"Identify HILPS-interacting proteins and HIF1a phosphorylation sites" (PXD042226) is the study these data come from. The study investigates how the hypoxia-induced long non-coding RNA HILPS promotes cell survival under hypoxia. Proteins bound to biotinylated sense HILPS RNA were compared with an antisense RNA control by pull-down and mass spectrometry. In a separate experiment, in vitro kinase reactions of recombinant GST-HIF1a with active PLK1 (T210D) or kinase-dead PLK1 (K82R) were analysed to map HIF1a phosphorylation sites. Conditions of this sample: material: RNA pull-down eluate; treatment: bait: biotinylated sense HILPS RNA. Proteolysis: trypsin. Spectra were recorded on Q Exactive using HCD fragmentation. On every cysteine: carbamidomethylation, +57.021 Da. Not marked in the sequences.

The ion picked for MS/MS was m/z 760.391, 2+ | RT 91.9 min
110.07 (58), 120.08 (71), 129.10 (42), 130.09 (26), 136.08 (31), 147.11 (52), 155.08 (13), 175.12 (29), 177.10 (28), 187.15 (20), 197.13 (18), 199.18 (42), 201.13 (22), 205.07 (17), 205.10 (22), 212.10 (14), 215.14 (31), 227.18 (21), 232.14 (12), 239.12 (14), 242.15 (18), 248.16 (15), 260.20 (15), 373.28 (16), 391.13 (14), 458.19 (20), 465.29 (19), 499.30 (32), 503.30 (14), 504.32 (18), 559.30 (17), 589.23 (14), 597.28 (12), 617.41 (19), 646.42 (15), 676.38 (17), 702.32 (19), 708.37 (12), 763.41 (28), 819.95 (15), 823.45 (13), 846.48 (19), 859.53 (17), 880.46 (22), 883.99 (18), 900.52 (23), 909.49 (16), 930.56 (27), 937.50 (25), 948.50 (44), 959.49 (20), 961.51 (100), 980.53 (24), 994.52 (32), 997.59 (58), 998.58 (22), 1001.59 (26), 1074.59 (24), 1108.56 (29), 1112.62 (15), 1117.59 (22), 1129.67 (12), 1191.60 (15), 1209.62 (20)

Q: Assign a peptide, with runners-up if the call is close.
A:
- M[+15.9949]GGEQAANVLATITK - 90%

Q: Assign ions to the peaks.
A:
m/z 129.10: y1-18
m/z 130.09: y1-17
m/z 147.11: y1
m/z 205.07: b2
m/z 248.16: y2
m/z 391.13: b4
m/z 646.42: y6
m/z 859.53: y8
m/z 930.56: y9
m/z 1001.59: y10
m/z 1112.62: y11-17
m/z 1129.67: y11

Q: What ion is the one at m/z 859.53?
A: The ion observed at m/z 859.53 is y8. It represents the last 8 residues (NVLATITK), charge 1+.

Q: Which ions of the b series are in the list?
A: b2 and b4.

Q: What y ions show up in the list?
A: y1, y2, y6, y8, y9, y10 and y11.

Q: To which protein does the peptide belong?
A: Methylcrotonoyl-CoA carboxylase beta chain, mitochondrial (MCCC2, Q9HCC0), residues 473 to 487.